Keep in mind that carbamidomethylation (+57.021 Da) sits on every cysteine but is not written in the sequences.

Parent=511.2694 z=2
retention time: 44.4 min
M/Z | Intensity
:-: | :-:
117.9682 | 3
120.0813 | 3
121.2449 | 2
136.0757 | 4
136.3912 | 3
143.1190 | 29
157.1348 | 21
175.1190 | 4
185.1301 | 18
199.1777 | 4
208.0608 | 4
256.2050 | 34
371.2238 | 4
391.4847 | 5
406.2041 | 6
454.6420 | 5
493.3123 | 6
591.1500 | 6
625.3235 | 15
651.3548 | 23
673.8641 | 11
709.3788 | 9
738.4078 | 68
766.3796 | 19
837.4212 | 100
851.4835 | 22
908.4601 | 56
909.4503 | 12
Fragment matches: 175.1190 is y1 +R, 651.3548 is y5, 766.3796 is y6 +D, 837.4212 is y7 +A, 908.4601 is y8 +A, 185.1301 is b2 +IA, 157.1348 is a2, 120.0813 is immonium F
Candidate sequences:
* IAADELFSR (99%)
Mods: none
Calculated mass: 1020.5240 Da
Precursor error: +0.2 ppm
Cleavages seen: 5 of 8
Neutral mass: 1020.524 Da
Residues whose order the peaks leave open: E5-S8

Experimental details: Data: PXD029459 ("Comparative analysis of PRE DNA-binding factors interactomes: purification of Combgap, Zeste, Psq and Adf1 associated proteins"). Origin (species): Drosophila melanogaster. S2 nuclear extract immunoprecipitated with antibody-coupled protein A Sepharose, SDS elution, TCA precipitation, SDC reduction/alkylation, trypsin digestion, SDB-RPS StageTip cleanup; nanoLC C18 reverse phase, Orbitrap Fusion Lumos, DDA with HCD. Sample details: strain: S2 cells; material: nuclear extract; extract: immunoprecipitation eluate. The enzyme used for digestion was trypsin. Instrument of acquisition: Orbitrap Fusion Lumos.